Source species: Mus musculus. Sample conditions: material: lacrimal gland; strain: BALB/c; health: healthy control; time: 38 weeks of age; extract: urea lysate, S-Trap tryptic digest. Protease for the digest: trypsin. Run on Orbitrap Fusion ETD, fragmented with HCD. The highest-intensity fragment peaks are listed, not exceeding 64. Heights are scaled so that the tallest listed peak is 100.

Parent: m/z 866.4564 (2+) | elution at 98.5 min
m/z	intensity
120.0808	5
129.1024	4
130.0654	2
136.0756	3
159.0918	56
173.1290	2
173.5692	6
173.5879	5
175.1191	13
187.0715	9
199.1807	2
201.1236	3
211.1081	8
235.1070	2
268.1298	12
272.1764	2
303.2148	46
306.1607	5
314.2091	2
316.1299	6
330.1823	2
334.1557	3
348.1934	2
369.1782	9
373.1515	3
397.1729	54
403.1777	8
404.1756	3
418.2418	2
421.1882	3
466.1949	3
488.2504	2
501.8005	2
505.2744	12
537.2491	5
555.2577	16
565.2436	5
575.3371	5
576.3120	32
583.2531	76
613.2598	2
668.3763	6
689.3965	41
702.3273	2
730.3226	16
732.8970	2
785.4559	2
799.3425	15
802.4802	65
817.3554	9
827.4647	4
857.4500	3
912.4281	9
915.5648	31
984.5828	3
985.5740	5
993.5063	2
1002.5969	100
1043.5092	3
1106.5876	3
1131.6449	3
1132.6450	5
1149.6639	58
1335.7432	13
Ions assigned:
- y1, 175.1191
- y2, 303.2148
- y3, 418.2418
- y4, 505.2744
- y5, 576.3120
- y6, 689.3965
- y7, 802.4802
- y8, 915.5648
- y9, 1002.5969
- y9^2, 501.8005
- y10, 1149.6639
- y10^2, 575.3371
- y11, 1335.7432
- y11^2, 668.3763
- y12^2, 732.8970
- b2, 211.1081
- b3, 268.1298
- b4, 397.1729
- b5, 583.2531
- b6, 730.3226
- b7, 817.3554
- y4-17, 488.2504
- y7-17, 785.4559
- y9-18, 984.5828
- y9-17, 985.5740
- y10-18, 1131.6449
- y10-17, 1132.6450
- b5-18, 565.2436
- b7-18, 799.3425
- b8-18, 912.4281
- a4, 369.1782
- a5, 555.2577
- a6, 702.3273
- p-18^2, 857.4500
- internal-SI-28, 173.1290
- internal-GE, 187.0715
- internal-SI, 201.1236
- internal-FS, 235.1070
- internal-WF-28, 306.1607
- internal-SIL, 314.2091
- internal-EW, 316.1299
- internal-FSI-18, 330.1823
- internal-WF, 334.1557
- internal-FSI, 348.1934
- internal-GEW, 373.1515
- internal-WFS-18, 403.1777
- internal-WFS, 421.1882
- F immonium, 120.0808
- W immonium, 159.0918
Leading candidate: IN[Ammonia-loss]GEWFSILLASDKR
Estimated confidence: likely, 75%
Measured neutral mass: 1730.898 Da